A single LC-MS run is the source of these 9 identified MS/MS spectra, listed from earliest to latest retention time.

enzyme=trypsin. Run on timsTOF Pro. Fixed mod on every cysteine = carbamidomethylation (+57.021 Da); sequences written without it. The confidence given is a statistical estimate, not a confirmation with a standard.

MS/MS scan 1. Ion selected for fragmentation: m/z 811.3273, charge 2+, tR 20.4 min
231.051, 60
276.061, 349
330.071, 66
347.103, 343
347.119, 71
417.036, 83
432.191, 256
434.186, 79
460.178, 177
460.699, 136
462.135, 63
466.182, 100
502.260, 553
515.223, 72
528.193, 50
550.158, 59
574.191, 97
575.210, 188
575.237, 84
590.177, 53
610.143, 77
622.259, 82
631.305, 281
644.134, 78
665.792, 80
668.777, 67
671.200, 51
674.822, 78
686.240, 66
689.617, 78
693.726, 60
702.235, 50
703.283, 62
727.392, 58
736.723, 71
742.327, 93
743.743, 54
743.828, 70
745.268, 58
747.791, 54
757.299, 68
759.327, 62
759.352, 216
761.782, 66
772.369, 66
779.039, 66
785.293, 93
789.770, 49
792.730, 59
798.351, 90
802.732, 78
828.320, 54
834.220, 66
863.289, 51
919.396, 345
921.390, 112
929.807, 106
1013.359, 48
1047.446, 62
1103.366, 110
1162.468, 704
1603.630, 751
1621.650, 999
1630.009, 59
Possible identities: {"CDAIDQCQEPETR": "high, 99%"}
Annotation:
y4 502.26
y5 631.31
y6 759.35
y7 919.40
y8 1047.45
y9 1162.47
b2 276.06
b3 347.10
b4 460.18
b5 575.21
b6 703.28
b7 863.29
y6-NH3 742.33
y8-H2O²⁺ 515.22
b6-NH3 686.24
b9-NH3 1103.37
a4 432.19
parent 1621.65

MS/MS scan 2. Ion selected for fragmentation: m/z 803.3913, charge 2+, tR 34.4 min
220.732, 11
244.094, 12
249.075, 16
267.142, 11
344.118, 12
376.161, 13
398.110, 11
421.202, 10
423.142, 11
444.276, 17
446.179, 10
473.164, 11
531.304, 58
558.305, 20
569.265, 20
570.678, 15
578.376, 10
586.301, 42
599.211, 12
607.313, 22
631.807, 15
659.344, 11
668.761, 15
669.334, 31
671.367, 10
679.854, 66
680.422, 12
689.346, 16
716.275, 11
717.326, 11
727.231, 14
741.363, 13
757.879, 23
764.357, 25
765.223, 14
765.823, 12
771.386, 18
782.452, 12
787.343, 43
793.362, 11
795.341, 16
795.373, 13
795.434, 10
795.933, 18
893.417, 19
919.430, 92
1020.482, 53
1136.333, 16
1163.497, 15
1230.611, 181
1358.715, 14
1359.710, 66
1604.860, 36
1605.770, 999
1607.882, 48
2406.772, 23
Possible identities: {"SCKPITPCMSPSLK": "fairly high, 90%"}
Annotation:
y4 444.28
y5 531.30
y8 919.43
y9 1020.48
y11 1230.61
y12 1358.72
y12²⁺ 679.85
b3 376.16
b5 586.30
b5-NH3 569.27
b6-H2O 669.33
a5 558.31
parent 1605.77

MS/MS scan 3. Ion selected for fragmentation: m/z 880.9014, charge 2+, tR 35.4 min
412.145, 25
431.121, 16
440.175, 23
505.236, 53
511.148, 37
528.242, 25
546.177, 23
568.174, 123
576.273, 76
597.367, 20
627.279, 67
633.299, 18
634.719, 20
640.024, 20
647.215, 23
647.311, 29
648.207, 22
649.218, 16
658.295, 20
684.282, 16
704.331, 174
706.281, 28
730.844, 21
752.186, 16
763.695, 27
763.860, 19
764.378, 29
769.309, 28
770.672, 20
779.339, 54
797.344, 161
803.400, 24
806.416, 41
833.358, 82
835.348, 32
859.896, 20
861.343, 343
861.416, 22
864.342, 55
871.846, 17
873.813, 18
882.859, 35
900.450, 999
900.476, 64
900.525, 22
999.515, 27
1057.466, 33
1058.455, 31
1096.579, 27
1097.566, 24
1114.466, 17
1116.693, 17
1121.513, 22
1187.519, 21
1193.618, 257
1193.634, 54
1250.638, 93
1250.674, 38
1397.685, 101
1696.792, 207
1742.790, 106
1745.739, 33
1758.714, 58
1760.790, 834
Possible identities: {"M[+15.9949]SEM[+15.9949]GPPVPVGAAGASDR": "high, 99%"}
Annotation:
y5 505.24
y6 576.27
y7 647.31
y8 704.33
y9 803.40
y10 900.45
y11 999.52
y12 1096.58
y13 1193.63
y14 1250.64
y15 1397.69
y16²⁺ 763.86
b4 511.15
b5 568.17
b8 861.34
b10 1057.47
b6-H2O 647.22
b8-CH4SO 797.34
parent 1760.79

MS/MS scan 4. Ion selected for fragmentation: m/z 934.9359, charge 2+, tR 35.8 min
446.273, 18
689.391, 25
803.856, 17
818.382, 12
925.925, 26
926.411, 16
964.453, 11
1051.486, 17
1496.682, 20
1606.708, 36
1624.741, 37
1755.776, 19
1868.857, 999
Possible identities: {"LMQGSGMLSCDKDATVR": "fairly high, 90%"}
Annotation:
y4 446.27
y6 689.39
y8 964.45
y9 1051.49
y14 1496.68
y15 1624.74
y16 1755.78
b8 818.38
y15-H2O 1606.71
y15-H2O²⁺ 803.86
parent-H2O²⁺ 925.93
parent-NH3²⁺ 926.41
parent 1868.86

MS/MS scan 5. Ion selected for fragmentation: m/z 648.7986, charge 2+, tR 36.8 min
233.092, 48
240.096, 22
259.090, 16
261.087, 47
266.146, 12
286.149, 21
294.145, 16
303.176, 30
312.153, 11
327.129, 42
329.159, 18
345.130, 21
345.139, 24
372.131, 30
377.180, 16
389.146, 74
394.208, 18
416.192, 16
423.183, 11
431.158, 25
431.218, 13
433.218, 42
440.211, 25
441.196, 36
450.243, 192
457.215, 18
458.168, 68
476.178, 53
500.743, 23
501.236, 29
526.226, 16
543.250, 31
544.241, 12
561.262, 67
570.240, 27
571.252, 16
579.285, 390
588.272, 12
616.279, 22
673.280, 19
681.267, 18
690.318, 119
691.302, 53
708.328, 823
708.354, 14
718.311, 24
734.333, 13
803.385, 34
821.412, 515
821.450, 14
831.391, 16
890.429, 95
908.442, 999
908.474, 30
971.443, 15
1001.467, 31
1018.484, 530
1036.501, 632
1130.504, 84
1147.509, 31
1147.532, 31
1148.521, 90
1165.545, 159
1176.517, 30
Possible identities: {"MEQSLEEFQR": "high, 99%"}
Annotation:
y2 303.18
y3 450.24
y4 579.29
y5 708.33
y6 821.41
y7 908.44
y8 1036.50
y9 1165.55
b2 261.09
b3 389.15
b4 476.18
y2-NH3 286.15
y3-NH3 433.22
y5-H2O 690.32
y5-NH3 691.30
y7-H2O 890.43
y8-H2O 1018.48
y9-H2O 1147.53
y9-NH3 1148.52
b4-H2O 458.17
b5-H2O 571.25
a2 233.09
int EE 259.09
int EQS-H2O 327.13
int EQS 345.14

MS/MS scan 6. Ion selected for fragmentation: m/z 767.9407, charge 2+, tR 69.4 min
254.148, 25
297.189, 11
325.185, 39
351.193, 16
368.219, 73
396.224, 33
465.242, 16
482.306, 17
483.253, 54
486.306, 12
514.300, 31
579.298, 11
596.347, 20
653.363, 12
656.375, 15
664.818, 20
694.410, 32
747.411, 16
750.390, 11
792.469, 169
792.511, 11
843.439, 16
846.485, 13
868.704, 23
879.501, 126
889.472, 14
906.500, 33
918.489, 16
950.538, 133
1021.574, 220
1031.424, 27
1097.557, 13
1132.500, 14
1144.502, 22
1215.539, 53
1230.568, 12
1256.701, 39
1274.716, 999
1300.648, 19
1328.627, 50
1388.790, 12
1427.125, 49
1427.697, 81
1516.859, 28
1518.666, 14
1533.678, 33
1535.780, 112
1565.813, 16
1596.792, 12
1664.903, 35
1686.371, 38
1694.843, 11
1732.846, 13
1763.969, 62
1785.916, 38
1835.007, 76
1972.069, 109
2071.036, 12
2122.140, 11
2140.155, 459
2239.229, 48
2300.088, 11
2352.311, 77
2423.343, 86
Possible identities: {"FLPGVAASPVNLPPR": "high, 99%"}
Annotation:
y4 482.31
y5 596.35
y7 792.47
y8 879.50
y9 950.54
y10 1021.57
y13 1274.72
b5 514.30
b7 656.38
y13-H2O 1256.70
a5 486.31
int PGV 254.15
int NLP 325.19
int PGVAA 396.22
int PGVAAS 483.25

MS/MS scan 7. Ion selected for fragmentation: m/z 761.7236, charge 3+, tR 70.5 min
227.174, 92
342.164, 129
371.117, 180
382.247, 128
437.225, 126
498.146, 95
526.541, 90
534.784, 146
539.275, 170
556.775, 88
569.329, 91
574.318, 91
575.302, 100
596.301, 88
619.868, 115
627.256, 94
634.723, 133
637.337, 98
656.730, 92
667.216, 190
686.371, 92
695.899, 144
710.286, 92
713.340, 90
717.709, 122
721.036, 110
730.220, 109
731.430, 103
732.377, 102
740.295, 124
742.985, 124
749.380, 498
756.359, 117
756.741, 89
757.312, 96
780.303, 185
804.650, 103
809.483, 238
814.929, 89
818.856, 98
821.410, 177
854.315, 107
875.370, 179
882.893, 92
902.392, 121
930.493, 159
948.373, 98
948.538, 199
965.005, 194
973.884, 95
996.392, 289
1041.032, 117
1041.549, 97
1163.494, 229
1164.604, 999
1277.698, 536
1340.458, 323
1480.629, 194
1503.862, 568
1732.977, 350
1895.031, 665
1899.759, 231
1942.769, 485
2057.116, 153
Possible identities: {"DSGEYDLIIIPHGAGQIQGTAK": "fairly high, 90%"}
Annotation:
y10 930.49
y12 1164.60
y13 1277.70
y14²⁺ 695.90
y15 1503.86
y18 1895.03
b6 667.22
b7 780.30
b4-H2O 371.12
b8-H2O 875.37

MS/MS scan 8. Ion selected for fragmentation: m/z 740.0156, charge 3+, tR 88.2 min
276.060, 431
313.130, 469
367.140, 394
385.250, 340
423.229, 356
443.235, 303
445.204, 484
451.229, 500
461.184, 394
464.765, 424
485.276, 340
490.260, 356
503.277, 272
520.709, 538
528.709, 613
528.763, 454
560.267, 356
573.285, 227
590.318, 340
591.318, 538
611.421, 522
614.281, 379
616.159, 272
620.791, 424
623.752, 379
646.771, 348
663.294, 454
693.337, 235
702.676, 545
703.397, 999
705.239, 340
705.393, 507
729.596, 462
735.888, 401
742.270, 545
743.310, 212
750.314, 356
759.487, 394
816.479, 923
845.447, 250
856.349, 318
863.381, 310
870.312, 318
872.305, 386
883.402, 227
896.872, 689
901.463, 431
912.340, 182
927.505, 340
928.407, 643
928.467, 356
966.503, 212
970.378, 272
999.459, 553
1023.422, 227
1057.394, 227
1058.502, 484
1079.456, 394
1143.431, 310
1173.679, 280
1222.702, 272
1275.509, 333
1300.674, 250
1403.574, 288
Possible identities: {"DCQDDVHVSFAQLLSELNK": "fairly high, 90%"}
Annotation:
y4 503.28
y5 590.32
y6 703.40
y7 816.48
b2 276.06
b7 870.31
b9²⁺ 528.71
y4-H2O 485.28
y5-NH3 573.29
y8-NH3 927.51
b5-H2O 616.16
int DVHV 451.23

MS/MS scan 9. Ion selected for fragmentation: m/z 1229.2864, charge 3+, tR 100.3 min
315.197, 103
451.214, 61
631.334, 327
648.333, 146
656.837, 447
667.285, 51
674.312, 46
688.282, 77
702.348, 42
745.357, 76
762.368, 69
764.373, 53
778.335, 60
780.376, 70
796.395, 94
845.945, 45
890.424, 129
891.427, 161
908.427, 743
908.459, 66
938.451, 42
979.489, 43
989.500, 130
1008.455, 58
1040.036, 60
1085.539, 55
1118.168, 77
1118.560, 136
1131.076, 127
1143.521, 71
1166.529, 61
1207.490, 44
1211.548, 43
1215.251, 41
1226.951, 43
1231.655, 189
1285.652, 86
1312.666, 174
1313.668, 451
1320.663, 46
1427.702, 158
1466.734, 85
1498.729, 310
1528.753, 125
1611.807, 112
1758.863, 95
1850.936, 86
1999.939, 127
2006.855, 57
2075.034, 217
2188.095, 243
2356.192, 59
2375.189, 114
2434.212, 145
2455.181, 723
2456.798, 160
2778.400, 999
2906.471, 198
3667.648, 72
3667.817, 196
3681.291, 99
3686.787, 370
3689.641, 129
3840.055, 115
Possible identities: {"LSYSTDLQPLLGDLGLSDWLADPDLENISTQPAK": "fairly high, 90%"}
Annotation:
y3 315.20
y6 631.33
y12 1312.67
y12²⁺ 656.84
y13 1427.70
y14 1498.73
y15 1611.81
y18 1999.94
y20²⁺ 1085.54
y23 2455.18
y26 2778.40
y27 2906.47
b4 451.21
b6 667.29
b7 780.38
b8 908.43
b10 1118.56
b11 1231.66
b19 2075.03
b20 2188.10
y12-NH3²⁺ 648.33
b7-H2O 762.37
b8-H2O 890.42
b22-H2O 2356.19